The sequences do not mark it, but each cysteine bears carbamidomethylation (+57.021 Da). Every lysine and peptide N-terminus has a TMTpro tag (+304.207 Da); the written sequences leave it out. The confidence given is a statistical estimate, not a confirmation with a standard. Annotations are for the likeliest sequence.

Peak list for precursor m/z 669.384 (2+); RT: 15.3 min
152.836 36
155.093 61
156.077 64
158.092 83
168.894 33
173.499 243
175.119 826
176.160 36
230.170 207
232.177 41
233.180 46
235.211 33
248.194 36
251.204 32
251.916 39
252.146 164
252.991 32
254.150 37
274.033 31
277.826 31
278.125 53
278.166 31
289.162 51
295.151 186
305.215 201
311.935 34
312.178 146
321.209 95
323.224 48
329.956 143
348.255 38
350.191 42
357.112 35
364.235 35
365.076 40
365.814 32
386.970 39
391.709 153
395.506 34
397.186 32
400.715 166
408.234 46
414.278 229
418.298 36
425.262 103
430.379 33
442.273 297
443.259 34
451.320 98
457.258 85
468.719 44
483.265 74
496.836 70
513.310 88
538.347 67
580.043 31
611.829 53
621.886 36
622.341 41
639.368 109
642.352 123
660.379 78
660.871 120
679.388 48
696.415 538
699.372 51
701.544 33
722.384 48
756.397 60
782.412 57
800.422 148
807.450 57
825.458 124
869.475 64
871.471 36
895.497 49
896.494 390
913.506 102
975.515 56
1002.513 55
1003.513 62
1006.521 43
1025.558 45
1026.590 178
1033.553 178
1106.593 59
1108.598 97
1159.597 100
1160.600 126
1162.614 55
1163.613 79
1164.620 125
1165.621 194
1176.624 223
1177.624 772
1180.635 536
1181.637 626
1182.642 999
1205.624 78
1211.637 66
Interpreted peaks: 175.12 -> y1, 696.42 -> y6, 896.49 -> y8, 442.27 -> b1, 414.28 -> a1, 305.22 -> whole tag, 295.15 -> y2-NH3, 1026.59 -> b7, 400.72 -> b5++, 391.71 -> b5-H2O++, 800.42 -> b5, 312.18 -> y2, 825.46 -> y7, 642.35 -> b3, 660.87 -> prec-NH3++, 425.26 -> y3, 913.51 -> b6, 513.31 -> b2, 457.26 -> b6++, 158.09 -> y1-NH3, 660.38 -> prec-H2O++, 538.35 -> y4, 807.45 -> y7-H2O, 782.41 -> b5-H2O, 699.37 -> b4, 895.50 -> b6-H2O, 679.39 -> y6-NH3, 408.23 -> y3-NH3, 350.19 -> b4++, 364.24 -> int(ILH)
First choice: HAEGTILHR
Chance of being right: 99%
Other candidates: none close
PTMs: only the fixed ones | Matched intensity: 39% | Backbone bonds with an ion: 8 of 8 | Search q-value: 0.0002 | Protein: Coronin-7 (Coro7, O35828) | Residues: 472-480 | Organism: Rattus norvegicus | Residues the ladder does not order: none

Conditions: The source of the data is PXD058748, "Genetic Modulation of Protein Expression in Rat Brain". The biological source of the sample is Rattus norvegicus. Recorded for this sample: material: whole brain. enzyme=trypsin. For these measurements the instrument was Orbitrap Fusion and fragmentation was done by HCD.